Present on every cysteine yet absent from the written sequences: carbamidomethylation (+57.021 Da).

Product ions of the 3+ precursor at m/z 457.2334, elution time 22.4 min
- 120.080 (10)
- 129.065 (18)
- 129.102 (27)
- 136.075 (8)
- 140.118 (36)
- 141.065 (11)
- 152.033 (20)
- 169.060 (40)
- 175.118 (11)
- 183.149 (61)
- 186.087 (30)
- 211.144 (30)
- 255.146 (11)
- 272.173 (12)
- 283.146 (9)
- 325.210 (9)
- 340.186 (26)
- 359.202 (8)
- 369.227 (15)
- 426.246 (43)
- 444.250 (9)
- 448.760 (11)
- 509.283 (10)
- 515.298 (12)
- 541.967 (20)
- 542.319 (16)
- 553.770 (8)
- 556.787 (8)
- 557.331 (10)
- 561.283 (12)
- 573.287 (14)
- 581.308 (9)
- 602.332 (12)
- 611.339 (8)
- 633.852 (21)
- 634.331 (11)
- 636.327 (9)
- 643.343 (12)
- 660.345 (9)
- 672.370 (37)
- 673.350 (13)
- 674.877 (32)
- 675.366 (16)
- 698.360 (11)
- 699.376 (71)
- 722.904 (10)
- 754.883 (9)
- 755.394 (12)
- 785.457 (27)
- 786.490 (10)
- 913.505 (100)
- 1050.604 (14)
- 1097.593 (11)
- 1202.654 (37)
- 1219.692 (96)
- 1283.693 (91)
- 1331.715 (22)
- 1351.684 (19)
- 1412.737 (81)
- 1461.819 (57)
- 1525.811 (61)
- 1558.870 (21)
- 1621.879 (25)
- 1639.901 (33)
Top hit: EKDVTHVEWAR, 90%
Modified residues: none; Elemental formula: C60H92N18O19; Explained intensity: 4%; Bond coverage: 5 of 10; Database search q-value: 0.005; Measured neutral mass: 1368.678 Da
Peaks accounted for:
175.118 → y1
553.770 → b9-H2O++
556.787 → y9++
561.283 → y4
573.287 → b5
660.345 → y5

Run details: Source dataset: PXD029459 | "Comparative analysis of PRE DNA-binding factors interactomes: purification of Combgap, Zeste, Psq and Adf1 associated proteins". Organism: Drosophila melanogaster. Affinity purification coupled to mass spectrometry was used to identify proteins associated with four Polycomb Response Element DNA-binding factors (Combgap, Psq, Zeste and Adf1) in Drosophila. Nuclear extracts from S2 cells were immunoprecipitated with polyclonal antibodies against each factor or with non-immune rabbit IgG as a control, each in triplicate. Conditions of this sample: strain: S2 cells; material: nuclear extract; extract: immunoprecipitation eluate. Cleavage enzyme: trypsin. Spectra were acquired on Orbitrap Fusion Lumos.